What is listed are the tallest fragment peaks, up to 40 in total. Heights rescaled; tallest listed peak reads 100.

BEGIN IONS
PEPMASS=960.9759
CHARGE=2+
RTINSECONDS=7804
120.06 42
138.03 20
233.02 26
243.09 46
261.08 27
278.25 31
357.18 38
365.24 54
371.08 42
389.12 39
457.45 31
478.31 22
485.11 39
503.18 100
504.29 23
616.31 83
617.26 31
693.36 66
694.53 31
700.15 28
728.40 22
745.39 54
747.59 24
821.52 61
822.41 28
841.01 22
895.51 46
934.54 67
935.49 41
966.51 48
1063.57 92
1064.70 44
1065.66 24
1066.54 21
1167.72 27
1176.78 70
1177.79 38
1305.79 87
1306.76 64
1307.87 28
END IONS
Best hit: [Formyl]-TMQNLEIELQSQLSMK
ID confidence: 75%
Close rivals: T[Formyl]MQNLEIELQSQLSMK [10%]
The peaks do not settle the modification site.
Source protein: Keratin, type I cytoskeletal 14 (KRT14, P02533)
Species: Homo sapiens
Observed mass: 1919.937 Da
Peak identities (top candidate): 278.25 -> y2+ | 365.24 -> y3+ | 478.31 -> y4+ | 693.36 -> y6+ | 821.52 -> y7+ | 934.54 -> y8+ | 1063.57 -> y9+ | 1176.78 -> y10+ | 1305.79 -> y11+ | 261.08 -> b2+ | 389.12 -> b3+ | 503.18 -> b4+ | 616.31 -> b5+ | 745.39 -> b6+ | 243.09 -> b2-H2O+ | 371.08 -> b3-H2O+ | 728.40 -> b6-NH3+ | 233.02 -> a2+ | 504.29 -> b4+ isotope | 617.26 -> b5+ isotope | 694.53 -> y6+ isotope | 822.41 -> y7+ isotope | 935.49 -> y8+ isotope | 1064.70 -> y9+ isotope | 1177.79 -> y10+ isotope | 1306.76 -> y11+ isotope

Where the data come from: Taxonomy: Homo sapiens. Plasma was cleared by centrifugation and L1CAM/CD171 exosomes were captured on antibody-coated ELISA plates. Exosomes were lysed in SDS, reduced, alkylated and digested with Trypsin/Lys-C on S-trap micro filters. Easy-nLC 1000 with a 50 cm C18 EASY-Spray column and an Orbitrap Fusion, label-free. Experimental condition: material: neuron-derived exosomes from blood plasma; clinical group: Parkinson disease; extract: L1CAM immunocapture, S-trap tryptic digest. Protease used: trypsin. Recorded with HCD fragmentation (instrument: Orbitrap Fusion). Low-resolution MS/MS; allow 0.5 m/z on fragment masses.